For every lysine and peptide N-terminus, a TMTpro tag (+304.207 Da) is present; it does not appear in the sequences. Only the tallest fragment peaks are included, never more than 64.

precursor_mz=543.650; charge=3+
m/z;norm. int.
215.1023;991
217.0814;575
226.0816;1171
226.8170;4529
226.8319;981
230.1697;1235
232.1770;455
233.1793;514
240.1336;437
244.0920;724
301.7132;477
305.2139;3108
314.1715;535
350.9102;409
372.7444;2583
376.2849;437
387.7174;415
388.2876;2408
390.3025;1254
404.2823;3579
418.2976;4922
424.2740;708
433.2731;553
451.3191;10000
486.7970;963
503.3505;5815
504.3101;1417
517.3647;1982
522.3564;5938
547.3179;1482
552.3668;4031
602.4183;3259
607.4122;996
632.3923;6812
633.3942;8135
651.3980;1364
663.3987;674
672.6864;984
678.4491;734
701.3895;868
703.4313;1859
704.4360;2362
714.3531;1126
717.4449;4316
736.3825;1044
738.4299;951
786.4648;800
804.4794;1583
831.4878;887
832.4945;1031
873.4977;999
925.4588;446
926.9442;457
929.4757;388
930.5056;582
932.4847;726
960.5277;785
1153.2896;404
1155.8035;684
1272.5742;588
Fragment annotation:
451.3191: y1 +K
522.3564: y2 +A
651.3980: y3 +E
738.4299: y4 +S
404.2823: b1 +V
503.3505: b2 +V
602.4183: b3 +V
717.4449: b4 +D
804.4794: b5 +S
633.3942: y3-H2O
786.4648: b5-H2O
873.4977: b6-H2O
960.5277: b7-H2O
376.2849: a1
215.1023: int. VD
217.0814: int. SE
314.1715: int. VVD
305.2139: cleaved tag
Candidate: VVVDSSSEAK
Estimated confidence: very strong
Molecular formula: C58[13C]14H123N13[15N]4O24 | Theoretical neutral mass: 1627.9278 Da | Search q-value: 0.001 | Protein match: Outer membrane protein beta-barrel domain-containing protein (Bd3017, Q6MIX8) | Protein positions: 103-112 | Protein's organism: Bdellovibrio bacteriovorus | Observed mass: 1627.928 Da | Order not fixed by the main ion series: none

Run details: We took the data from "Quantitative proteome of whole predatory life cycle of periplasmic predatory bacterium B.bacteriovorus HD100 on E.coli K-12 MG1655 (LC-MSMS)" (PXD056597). Derived from Bdellovibrio bacteriovorus HD100. Enzyme used for proteolysis: trypsin. Data were collected on Orbitrap Fusion Lumos.